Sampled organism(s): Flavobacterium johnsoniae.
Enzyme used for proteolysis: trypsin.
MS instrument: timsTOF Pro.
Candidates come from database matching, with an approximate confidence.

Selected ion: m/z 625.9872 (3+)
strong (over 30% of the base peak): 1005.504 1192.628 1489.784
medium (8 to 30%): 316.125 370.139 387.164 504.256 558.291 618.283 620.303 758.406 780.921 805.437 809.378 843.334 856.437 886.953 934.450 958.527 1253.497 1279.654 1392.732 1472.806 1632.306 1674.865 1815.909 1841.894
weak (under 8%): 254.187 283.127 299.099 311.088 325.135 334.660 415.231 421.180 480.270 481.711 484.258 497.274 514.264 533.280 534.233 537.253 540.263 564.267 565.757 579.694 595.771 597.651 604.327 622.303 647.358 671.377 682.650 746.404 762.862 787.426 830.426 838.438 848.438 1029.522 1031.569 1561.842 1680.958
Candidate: SNNAPISYATVSLKEN[-17.0265]GK
Posterior probability: 0.70
Alternative assignments: none in contention
Measured neutral mass: 1874.940 Da
Peaks accounted for: 299.099 [b3-NH3]; 316.125 [b3]; 370.139 [b4-NH3]; 387.164 [b4]; 558.291 [y5]; 620.303 [parent-NH3^3]; 671.377 [y6]; 758.406 [y7]; 780.921 [y15^2]; 958.527 [y9]; 1192.628 [y11]; 1279.654 [y12]; 1392.732 [y13]; 1489.784 [y14]; 1674.865 [y16]